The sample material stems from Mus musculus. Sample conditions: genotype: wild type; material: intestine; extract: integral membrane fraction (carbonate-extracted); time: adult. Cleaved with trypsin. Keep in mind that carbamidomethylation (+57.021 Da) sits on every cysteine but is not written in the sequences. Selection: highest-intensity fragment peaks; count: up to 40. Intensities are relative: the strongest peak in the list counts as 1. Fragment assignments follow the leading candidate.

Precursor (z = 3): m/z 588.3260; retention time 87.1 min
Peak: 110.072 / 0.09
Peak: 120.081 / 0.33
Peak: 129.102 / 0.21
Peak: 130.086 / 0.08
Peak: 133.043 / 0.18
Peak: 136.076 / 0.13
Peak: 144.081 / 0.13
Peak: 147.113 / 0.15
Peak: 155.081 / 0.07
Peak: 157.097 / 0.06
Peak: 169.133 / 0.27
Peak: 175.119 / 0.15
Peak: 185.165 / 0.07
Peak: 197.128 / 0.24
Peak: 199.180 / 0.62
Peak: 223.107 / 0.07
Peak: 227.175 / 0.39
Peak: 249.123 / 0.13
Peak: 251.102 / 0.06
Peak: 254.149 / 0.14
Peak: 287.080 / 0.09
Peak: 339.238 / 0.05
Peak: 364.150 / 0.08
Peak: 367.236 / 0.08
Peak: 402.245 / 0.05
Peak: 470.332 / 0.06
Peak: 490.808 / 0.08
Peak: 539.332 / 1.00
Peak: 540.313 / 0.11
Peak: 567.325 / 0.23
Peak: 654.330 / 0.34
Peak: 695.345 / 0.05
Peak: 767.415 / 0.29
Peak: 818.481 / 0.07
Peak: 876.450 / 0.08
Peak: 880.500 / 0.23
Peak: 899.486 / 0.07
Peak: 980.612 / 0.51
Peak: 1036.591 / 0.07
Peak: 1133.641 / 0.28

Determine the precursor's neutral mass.
It is 1761.956 Da, since (m/z − 1.00728) × 3 gives that value.

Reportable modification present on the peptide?
Yes (deamidation on N12).

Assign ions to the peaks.
  175.119 y(1) +R
  402.245 y(3) +QV
  654.330 y(5) +N(+0.98)H
  767.415 y(6) +I
  880.500 y(7) +I
  1036.591 y(9) +GV
  1133.641 y(10) +P
  567.325 y(10)^2
  227.175 b(2) +LL
  199.180 a(2)
  254.149 PGV internal
  367.236 PGVI internal
  110.072 H immonium
  133.043 C(cam) immonium

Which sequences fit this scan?
LLVGSCPGVIIN(+0.98)HQVR
Probability: 95%

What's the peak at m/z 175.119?
m/z 175.119 corresponds to y(1), i.e. the last residue (R), charge 1+.